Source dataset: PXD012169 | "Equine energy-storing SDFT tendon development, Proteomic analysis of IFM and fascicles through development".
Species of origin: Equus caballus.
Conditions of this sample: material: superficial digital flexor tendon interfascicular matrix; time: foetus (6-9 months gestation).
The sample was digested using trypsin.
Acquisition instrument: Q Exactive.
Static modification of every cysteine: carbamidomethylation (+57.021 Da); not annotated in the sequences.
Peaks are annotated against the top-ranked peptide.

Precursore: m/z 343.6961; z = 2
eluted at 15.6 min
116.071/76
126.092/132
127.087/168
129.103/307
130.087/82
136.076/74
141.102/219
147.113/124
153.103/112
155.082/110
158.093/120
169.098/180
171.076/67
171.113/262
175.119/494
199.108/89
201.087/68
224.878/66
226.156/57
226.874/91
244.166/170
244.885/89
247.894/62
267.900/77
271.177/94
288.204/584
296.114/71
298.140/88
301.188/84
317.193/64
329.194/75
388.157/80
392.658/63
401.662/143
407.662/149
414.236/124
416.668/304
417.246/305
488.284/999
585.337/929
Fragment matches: 147.113 -> y1 +K; 417.246 -> y4 +GVN; 488.284 -> y5 +A; 585.337 -> y6 +P; 199.108 -> b2 +TP; 129.103 -> y1-H2O; 130.087 -> y1-NH3; 171.113 -> a2
Top candidate: TPAGVNK
Conf.: 98%
Other candidates: -
Mods: none; Monoisotopic mass: 685.3759 Da; Precursor mass error: +2.6 ppm; Matched intensity: 42%; Bonds covered: 4 of 6; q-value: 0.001; Organism: Equus caballus; Neutral mass: 685.378 Da; Residues whose order the peaks leave open: G4-N6